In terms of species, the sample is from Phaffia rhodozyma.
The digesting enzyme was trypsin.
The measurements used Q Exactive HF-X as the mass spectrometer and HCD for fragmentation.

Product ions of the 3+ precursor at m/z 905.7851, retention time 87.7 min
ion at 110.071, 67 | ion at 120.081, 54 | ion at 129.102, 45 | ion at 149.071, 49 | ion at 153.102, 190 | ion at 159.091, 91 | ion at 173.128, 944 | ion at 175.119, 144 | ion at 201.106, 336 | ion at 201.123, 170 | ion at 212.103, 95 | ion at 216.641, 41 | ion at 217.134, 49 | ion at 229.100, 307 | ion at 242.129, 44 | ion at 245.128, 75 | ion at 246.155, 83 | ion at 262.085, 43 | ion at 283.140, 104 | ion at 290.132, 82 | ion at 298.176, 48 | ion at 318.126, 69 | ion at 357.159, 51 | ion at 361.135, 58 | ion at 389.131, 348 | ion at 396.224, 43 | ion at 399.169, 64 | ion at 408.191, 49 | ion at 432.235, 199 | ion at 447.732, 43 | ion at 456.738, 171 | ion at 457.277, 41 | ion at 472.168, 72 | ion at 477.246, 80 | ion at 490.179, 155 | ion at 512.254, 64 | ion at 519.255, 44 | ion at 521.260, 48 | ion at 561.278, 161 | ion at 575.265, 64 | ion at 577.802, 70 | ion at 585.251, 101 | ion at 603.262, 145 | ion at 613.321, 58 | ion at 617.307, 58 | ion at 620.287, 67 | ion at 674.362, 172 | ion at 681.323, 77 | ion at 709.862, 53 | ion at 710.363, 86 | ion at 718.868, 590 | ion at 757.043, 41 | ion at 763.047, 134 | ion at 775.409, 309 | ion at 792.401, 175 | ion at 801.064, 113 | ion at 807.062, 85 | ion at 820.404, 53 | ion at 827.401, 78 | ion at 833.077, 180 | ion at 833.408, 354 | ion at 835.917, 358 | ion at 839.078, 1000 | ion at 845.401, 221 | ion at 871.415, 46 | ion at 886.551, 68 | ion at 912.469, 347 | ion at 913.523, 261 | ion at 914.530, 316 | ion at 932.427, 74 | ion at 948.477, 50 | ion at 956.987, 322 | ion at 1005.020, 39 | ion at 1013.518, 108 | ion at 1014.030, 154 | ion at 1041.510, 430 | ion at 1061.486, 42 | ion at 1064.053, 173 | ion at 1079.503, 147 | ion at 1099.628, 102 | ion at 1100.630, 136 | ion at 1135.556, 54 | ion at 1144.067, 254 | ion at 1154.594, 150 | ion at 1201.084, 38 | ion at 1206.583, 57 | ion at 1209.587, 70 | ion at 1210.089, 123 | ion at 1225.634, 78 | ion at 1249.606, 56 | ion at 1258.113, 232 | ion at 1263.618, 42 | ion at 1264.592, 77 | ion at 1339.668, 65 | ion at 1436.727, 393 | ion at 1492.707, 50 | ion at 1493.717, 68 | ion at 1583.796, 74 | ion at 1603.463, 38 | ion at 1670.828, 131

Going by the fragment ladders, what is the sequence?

Precursor m/z 905.7851, charge 3+, neutral mass 2714.333 Da.

Stepping through the y ions from the C-terminus, beginning from water plus a proton (19.018):
y1 175.119: +156.101 = R
y2 246.155: +71.036 = A
y3 432.235: +186.080 = W
y4 561.278: +129.043 = E
y5 674.362: +113.084 = L/I
y6 775.409: +101.047 = T
y7 912.469: +137.060 = H
y8 1041.510: +129.041 = E
y9 1154.594: +113.084 = L/I
y10 1225.634: +71.040 = A
y11 1339.668: +114.034 = N
y12 1436.727: +97.059 = P
y13 1583.796: +147.069 = F
y14 1670.828: +87.032 = S
Last y ion to MH+: 1044.51 = an open gap

b series, read from the N-terminus, starting from a proton (1.007):
b2 201.123: +200.116 = tentatively L/I + S, or T + V, order unknown
b3 298.176: +97.053 = P

From b 298.176, y 1670.828 and the neutral mass: 747.34 = an open gap

These singly charged ions give only part of the sequence: [gap 200.116]P[gap 747.34]SFPNALEHTLEWAR. L stands for leucine or isoleucine, which have the same mass.

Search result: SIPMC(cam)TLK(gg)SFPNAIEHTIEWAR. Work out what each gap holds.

200.116: SI, 200.116 by calculation
747.34: MC(cam)TLK(gg), 747.341 by calculation
Its calculated mass is 2714.331 Da, and the precursor gives 2714.333.

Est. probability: 99%
Assigned peaks:
| m/z | ion |
|---|---|
| 110.07 | imm H |
| 120.08 | imm F |
| 159.09 | imm W |
| 173.13 | a2+ |
| 175.12 | y1+ |
| 201.11 | int PM-CO |
| 201.12 | b2+ |
| 212.10 | int PN |
| 217.13 | int FP-CO |
| 229.10 | int PM |
| 245.13 | int FP |
| 246.16 | y2+ |
| 262.09 | int C(cam)T |
| 283.14 | int PNA |
| 298.18 | b3+ |
| 389.13 | int PMC(cam) |
| 396.22 | int PNAI |
| 432.24 | y3+ |
| 447.73 | y7-H2O++ |
| 456.74 | y7++ |
| 457.28 | int TLK(gg) |
| 477.25 | int K(gg)SF |
| 490.18 | int PMC(cam)T |
| 512.25 | y8-H2O++ |
| 521.26 | y8++ |
| 561.28 | y4+ |
| 577.80 | y9++ |
| 603.26 | int PMC(cam)TL |
| 613.32 | y10++ |
| 617.31 | int C(cam)TLK(gg) |
| 674.36 | y5+ |
| 709.86 | y12-H2O++ |
| 710.36 | y12-H2O++ iso1 |
| 718.87 | y12++ |
| 775.41 | y6+ |
| 792.40 | y13++ |
| 827.40 | y14-NH3++ |
| 835.92 | y14++ |
| 839.08 | y20+++ |
| 845.40 | int PMC(cam)TLK(gg) |
| 912.47 | y7+ |
| 948.48 | y15-NH3++ |
| 956.99 | y15++ |
| 1005.02 | y16-NH3++ |
| 1041.51 | y8+ |
| 1064.05 | y17++ |
| 1135.56 | y18-NH3++ |
| 1144.07 | y18++ |
| 1154.59 | y9+ |
| 1201.08 | y19-NH3++ |
| 1209.59 | y19++ |
| 1210.09 | y19++ iso1 |
| 1225.63 | y10+ |
| 1249.61 | y20-NH3++ |
| 1258.11 | y20++ |
| 1339.67 | y11+ |
| 1436.73 | y12+ |
| 1583.80 | y13+ |
| 1670.83 | y14+ |